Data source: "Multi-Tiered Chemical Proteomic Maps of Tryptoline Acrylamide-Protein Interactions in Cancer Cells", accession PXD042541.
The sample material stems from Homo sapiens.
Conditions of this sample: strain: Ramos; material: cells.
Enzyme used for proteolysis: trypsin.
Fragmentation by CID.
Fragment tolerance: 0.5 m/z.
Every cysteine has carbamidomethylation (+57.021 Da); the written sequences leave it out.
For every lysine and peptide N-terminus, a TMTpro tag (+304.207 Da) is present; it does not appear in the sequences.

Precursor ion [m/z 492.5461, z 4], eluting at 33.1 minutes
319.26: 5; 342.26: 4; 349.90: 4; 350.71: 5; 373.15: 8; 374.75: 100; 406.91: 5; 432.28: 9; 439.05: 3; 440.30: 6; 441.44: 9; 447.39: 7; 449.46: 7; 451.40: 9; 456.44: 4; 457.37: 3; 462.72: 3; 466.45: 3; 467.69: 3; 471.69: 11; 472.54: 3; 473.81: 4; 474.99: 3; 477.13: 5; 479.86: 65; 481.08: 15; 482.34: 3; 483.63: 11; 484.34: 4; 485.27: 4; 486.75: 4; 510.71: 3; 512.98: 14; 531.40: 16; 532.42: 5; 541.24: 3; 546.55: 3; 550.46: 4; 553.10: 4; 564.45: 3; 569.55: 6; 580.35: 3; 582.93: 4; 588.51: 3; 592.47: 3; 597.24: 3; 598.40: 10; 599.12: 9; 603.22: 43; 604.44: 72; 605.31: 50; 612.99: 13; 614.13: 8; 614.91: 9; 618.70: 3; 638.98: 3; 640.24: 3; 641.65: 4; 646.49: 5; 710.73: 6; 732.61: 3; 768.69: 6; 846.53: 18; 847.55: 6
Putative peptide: RKLDAEDVIGSR [95%]
Theoretical neutral mass: 1966.1457 Da; Precursor mass error: +4.9 ppm; Matched intensity: 22%; Bonds covered: 5 of 11; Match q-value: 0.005; Protein match: Proliferation marker protein Ki-67 (MKI67, P46013); Location: 2891-2902; Species: Homo sapiens; Residues whose order the peaks leave open: R1-D4, A5-E6, G10-R12
Annotation:
319.26 → y3+
432.28 → y4+
441.44 → b6+++
479.86 → b7+++
512.98 → b8+++
531.40 → y5+
532.42 → y5+ isotope
646.49 → y6+
846.53 → y8+
847.55 → y8+ isotope